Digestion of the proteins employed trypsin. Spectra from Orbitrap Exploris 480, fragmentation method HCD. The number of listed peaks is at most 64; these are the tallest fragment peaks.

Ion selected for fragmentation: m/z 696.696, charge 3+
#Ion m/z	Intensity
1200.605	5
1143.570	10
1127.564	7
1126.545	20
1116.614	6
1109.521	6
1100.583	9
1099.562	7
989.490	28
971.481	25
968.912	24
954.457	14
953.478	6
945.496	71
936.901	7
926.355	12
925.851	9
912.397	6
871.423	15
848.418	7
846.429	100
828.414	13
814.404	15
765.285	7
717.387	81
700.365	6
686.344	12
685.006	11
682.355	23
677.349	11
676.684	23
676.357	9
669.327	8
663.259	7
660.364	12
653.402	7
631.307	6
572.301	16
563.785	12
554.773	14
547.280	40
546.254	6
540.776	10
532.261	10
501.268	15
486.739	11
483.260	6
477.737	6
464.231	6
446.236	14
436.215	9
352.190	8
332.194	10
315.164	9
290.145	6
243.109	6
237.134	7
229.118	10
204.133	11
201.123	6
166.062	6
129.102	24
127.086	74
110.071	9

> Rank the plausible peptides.
KADSVANQGTK(carb)VEGITNQGK (probable)

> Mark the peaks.
846.429  y8
717.387  y7
945.496  y9
547.280  y5
971.481  b19++
129.102  y1-H2O
1126.545  b11-NH3
572.301  b6
871.423  b9
501.268  b5
814.404  b8
954.457  b10-H2O
446.236  y4
828.414  y8-H2O
686.344  b7
660.364  y6
204.133  y2
486.739  b10++
332.194  y3
1143.570  b11
229.118  internal VE
436.215  b9++
315.164  b3
1099.562  y10-NH3
700.365  y7-NH3
243.109  internal NQ
477.737  b10-H2O++
201.123  internal VE-CO

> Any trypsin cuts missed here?
1 left uncut: after K1.

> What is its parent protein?
Ribosome-binding protein 1 (RRBP1, Q9P2E9), residues 549 to 568.

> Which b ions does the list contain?
b3, b5, b6, b7, b8, b9, b10, b11 and b19.